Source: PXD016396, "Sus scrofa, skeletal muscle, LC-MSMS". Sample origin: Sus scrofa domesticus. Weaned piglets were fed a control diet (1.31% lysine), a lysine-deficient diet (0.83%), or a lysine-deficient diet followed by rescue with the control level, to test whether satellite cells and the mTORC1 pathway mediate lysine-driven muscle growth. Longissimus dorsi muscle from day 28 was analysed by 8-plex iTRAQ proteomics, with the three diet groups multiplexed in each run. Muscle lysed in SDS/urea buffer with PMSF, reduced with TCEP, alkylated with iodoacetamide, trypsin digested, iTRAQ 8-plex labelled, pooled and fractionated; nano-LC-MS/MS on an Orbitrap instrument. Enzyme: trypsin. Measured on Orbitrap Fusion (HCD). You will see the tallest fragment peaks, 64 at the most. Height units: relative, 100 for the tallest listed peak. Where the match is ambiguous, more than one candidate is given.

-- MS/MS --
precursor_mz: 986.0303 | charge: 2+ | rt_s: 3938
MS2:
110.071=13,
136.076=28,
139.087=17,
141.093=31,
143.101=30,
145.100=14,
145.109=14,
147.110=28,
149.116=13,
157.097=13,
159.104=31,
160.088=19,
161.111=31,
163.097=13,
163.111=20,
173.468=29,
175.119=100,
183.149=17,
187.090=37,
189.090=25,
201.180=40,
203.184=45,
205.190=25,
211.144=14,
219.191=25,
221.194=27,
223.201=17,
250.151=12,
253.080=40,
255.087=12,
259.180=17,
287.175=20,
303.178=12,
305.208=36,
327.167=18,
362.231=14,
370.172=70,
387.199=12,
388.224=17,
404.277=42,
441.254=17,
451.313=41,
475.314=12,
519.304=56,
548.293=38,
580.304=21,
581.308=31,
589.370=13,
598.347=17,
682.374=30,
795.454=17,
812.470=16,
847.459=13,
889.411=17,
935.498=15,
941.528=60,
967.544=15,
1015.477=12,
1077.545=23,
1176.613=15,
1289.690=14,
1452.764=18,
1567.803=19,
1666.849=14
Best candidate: (itraq8)-VDYLVTEEEISLTR
Match confidence: secure, 99%
Modifications: an iTRAQ 8-plex tag on the N-terminus
Molecular formula: C80[13C]7H143N20[15N]O30
Cleavages seen: 8 of 13
Neutral mass: 1970.046 Da
Peak labels:
136.08: imm Y
175.12: y(1)
404.28: b(1)
519.30: b(2)
580.30: y(10)-17^2
589.37: y(5)
682.37: b(3)
795.45: b(4)
847.46: y(7)
1077.55: y(9)
1176.61: y(10)
1289.69: y(11)
1452.76: y(12)
1567.80: y(13)